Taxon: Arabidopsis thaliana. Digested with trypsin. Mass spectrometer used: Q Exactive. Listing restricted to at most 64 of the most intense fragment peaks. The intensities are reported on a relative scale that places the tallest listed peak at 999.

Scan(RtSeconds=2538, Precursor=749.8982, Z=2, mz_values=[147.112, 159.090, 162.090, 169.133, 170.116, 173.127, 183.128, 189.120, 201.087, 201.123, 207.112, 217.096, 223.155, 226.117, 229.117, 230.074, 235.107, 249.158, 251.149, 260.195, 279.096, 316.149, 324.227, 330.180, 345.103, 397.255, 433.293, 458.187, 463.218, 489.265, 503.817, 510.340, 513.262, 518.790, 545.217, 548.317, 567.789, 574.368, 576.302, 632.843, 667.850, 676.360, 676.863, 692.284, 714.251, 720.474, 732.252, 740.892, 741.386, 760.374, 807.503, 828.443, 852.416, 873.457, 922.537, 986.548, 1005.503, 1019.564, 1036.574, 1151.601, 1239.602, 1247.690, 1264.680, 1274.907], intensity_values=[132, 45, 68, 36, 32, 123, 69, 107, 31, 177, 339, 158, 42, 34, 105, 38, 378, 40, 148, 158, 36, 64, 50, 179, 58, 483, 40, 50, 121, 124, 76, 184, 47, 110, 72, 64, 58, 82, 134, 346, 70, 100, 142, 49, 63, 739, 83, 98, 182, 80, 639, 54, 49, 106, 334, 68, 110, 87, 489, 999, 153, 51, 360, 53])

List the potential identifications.
FSLDNDSPLLHLK (99%)

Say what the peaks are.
[(147.11, "y1"), (173.13, "int. SL-CO"), (201.12, "int. SL"), (207.11, "a2"), (217.10, "b2-H2O"), (223.16, "int. LH-CO"), (229.12, "int. LD"), (230.07, "int. DN"), (235.11, "b2"), (251.15, "int. LH"), (260.20, "y2"), (316.15, "int. SLD"), (324.23, "int. PLL"), (330.18, "b3-H2O"), (345.10, "int. DND"), (397.26, "y3"), (458.19, "int. LDND"), (463.22, "b4"), (510.34, "y4"), (518.79, "y9^2"), (567.79, "y10-NH3^2"), (574.37, "int. PLLHL"), (576.30, "y10^2"), (632.84, "y11^2"), (676.36, "y12^2"), (676.86, "y12^2+i"), (692.28, "b6"), (720.47, "y6"), (740.89, "p-H2O^2"), (741.39, "p-NH3^2"), (807.50, "y7"), (922.54, "y8"), (1036.57, "y9"), (1151.60, "y10"), (1239.60, "b11"), (1264.68, "y11")]

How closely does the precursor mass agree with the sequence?
Theory gives m/z 749.8986; the error is then -0.6 ppm.

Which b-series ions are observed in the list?
b2, b4, b6 and b11.

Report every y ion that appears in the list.
y1, y2, y3, y4, y6, y7, y8, y9, y10, y11 and y12.